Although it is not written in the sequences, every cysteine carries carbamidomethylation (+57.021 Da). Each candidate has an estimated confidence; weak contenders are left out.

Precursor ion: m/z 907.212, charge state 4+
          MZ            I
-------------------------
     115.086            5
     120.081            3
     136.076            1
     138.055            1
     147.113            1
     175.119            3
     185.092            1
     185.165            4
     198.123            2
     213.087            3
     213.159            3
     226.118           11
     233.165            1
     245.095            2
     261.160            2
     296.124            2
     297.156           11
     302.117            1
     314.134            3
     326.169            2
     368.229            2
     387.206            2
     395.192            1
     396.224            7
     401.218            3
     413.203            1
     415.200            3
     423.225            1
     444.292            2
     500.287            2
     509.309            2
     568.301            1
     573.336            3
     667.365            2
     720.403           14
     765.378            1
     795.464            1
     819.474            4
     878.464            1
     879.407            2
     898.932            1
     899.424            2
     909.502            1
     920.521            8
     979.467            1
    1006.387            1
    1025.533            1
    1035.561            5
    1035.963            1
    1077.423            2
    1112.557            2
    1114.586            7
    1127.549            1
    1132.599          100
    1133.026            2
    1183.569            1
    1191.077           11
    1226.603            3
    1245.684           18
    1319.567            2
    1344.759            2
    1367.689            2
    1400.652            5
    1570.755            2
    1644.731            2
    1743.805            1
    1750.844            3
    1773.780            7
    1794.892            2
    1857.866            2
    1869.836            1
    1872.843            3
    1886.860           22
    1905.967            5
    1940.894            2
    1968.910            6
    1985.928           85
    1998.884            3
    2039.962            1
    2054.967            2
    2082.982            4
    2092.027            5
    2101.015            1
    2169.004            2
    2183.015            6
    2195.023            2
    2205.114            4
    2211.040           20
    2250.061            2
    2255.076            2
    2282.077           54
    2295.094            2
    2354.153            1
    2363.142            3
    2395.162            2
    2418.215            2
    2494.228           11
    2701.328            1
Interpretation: unknown
Observed mass: 3624.819 Da

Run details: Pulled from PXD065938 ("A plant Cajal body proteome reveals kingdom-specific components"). The biological material was derived from Nicotiana benthamiana. Conditions of this sample: material: leaf nuclear fractions and isolated Cajal bodies; extract: fluorescence-activated sorted nuclei and particles, crosslink reversed; method: label-free, Orbitrap Exploris 480, top20 HCD; pooled peak list. Proteins were proteolysed with trypsin. Peaks come from MaxQuant's processed lists, in which most multiply charged fragments are given as 1+.